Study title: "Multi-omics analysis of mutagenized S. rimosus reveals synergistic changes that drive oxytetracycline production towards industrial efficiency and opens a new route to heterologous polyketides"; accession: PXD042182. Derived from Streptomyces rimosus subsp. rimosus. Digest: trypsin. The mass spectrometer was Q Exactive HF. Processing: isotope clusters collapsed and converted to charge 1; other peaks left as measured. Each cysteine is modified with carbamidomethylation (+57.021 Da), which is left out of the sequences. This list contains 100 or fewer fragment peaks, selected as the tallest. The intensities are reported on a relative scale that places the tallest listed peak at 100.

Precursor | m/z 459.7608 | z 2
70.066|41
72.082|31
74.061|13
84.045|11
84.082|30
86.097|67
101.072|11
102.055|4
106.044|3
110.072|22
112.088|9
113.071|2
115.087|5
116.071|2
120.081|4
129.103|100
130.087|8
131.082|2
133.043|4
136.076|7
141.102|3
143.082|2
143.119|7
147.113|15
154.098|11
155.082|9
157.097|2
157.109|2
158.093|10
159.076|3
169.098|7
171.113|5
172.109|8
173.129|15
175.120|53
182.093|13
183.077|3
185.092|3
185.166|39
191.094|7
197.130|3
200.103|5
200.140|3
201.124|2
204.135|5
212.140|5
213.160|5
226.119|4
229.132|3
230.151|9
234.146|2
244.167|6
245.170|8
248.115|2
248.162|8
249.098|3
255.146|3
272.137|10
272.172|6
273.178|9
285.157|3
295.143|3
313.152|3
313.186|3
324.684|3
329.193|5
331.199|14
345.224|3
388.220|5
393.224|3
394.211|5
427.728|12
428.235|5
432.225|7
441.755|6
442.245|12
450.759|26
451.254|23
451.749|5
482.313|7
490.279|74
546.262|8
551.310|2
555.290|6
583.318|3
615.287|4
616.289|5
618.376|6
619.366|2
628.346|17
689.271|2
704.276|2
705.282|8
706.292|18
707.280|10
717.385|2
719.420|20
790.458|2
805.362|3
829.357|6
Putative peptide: QATKPAFR - confident
Share of listed intensity explained: 35%
Backbone bonds with an ion: 6 of 7
Protein: D,D-dipeptide-binding periplasmic protein DdpA (ddpA4, A0ABY3Z9P5)
Protein positions: 474-481
Organism: Streptomyces rimosus
Stretches of unproven order: A6-F7
Identified fragments: 175.120 = y1 | 393.224 = y3 | 490.279 = y4 | 618.376 = y5 | 719.420 = y6 | 790.458 = y7 | 200.103 = b2 | 157.109 = y1-H2O | 158.093 = y1-NH3 | 182.093 = b2-H2O | 183.077 = b2-NH3 | 101.072 = a1 | 172.109 = a2 | 450.759 = precursor-H2O^2 | 451.254 = precursor-NH3^2 | 70.066 = P immonium | 74.061 = T immonium | 84.045 = Q-NH3 immonium | 84.082 = K-NH3 immonium | 112.088 = R-NH3 immonium | 120.081 = F immonium